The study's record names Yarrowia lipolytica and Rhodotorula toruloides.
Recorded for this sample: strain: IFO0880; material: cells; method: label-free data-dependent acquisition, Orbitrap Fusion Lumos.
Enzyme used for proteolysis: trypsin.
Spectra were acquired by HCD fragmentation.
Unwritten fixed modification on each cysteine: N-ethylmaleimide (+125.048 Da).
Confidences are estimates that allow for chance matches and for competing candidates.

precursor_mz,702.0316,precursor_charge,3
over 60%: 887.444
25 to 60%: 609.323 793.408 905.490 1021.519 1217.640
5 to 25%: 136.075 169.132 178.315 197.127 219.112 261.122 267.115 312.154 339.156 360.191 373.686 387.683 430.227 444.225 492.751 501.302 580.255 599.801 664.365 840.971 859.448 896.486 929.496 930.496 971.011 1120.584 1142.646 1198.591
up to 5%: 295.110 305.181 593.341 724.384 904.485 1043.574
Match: YMERPPIPVDIEYPVGTK 0.99
Modified residues: none; Elemental formula: C97H150N22O28S; Error: +0.9 ppm; Matched intensity: 87%; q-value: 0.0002; Measured neutral mass: 2103.073 Da; Residues the ladder does not order: P14-V15, G16-K18
Marked peaks:
305.181 y3
501.302 y5
664.365 y6
793.408 y7
1021.519 y9
1120.584 y10
1217.640 y11
609.323 y11(2+)
840.971 y15(2+)
905.490 y16(2+)
971.011 y17(2+)
295.110 b2
580.255 b4
339.156 b5(2+)
387.683 b6(2+)
887.444 b7
444.225 b7(2+)
492.751 b8(2+)
1198.591 b10
599.801 b10(2+)
896.486 y16-18(2+)
267.115 a2
859.448 a7
169.132 int. PV-28
197.127 int. PV
261.122 int. YP
312.154 int. PVD
360.191 int. YPV
136.075 immonium Y